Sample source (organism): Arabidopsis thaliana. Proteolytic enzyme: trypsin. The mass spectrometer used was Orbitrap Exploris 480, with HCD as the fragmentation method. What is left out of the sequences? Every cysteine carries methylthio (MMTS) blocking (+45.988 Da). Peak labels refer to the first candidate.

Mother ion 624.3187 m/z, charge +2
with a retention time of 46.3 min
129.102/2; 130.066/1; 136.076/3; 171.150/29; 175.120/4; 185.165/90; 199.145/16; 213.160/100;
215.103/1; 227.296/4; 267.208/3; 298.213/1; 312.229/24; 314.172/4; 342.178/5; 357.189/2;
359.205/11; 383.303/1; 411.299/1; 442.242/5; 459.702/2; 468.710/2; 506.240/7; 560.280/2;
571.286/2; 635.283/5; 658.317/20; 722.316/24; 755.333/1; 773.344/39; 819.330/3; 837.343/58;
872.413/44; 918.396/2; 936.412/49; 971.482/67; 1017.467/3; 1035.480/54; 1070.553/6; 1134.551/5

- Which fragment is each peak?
  y1 175.120 | y3 359.205 | y4 506.240 | y5 635.283 | y6 722.316 | y7 837.343 | y8 936.412 | y8^2+ 468.710 | y9 1035.480 | y10 1134.551 | b2 213.160 | b3 312.229 | b4 411.299 | y3-NH3 342.178 | y4-CH4SO 442.242 | y5-CH4SO 571.286 | y6-CH4SO 658.317 | y7-CH4SO 773.344 | y7-H2O 819.330 | y8-CH4SO 872.413 | y8-H2O 918.396 | y8-H2O^2+ 459.702 | y9-CH4SO 971.482 | y9-H2O 1017.467 | y10-CH4SO 1070.553 | a2 185.165 | a4 383.303 | internal VV-CO 171.150 | internal VV 199.145 | internal VD 215.103 | internal VVV 298.213 | internal VVD 314.172

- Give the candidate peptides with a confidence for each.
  {"IVVVDSEM(ox)PSR": "99%"}

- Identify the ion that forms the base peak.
  m/z 213.160 is due to b2, that is, the first 2 residues (IV), charge 1+.

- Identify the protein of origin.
  Phospholipase D alpha 1 (PLDALPHA1, Q38882), residues 335 to 345 (not unique: other genes encoding it, 2).